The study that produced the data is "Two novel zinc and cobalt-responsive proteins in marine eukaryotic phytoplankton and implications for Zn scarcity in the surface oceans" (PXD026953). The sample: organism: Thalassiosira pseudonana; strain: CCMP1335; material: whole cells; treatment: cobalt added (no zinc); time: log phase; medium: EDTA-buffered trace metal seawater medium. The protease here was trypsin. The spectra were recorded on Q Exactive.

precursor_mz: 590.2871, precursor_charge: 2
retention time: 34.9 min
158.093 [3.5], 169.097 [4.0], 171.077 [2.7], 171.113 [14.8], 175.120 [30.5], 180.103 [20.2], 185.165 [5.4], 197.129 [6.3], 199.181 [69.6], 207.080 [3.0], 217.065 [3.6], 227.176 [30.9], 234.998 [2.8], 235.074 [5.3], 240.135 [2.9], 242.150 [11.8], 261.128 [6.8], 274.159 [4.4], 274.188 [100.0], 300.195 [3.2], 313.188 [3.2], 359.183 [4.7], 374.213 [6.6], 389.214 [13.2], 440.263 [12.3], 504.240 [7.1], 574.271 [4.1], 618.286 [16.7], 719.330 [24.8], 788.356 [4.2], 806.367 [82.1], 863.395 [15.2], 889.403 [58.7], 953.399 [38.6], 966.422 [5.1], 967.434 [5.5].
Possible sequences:
* LLM[Oxidation]STNDDVR (confidence 99%)
Elemental formula: C47H82N14O19S
Theoretical neutral mass: 1178.5601 Da
Backbone bonds with an ion: 8 of 9
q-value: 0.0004
Precursor neutral mass: 1178.560 Da
Order not fixed by the main ion series: none
Matched peaks:
y1-NH3+: 158.093
y1+: 175.120
a2+: 199.181
internal M[Oxidation]S-CO: 207.080
internal M[Oxidation]S-H2O: 217.065
b2+: 227.176
internal M[Oxidation]S: 235.074
internal LM[Oxidation]: 261.128
y2+: 274.188
b3+: 374.213
y3+: 389.214
y4+: 504.240
y5+: 618.286
y6+: 719.330
y7-H2O+: 788.356
y7+: 806.367
y8-CH4SO+: 889.403
y8+: 953.399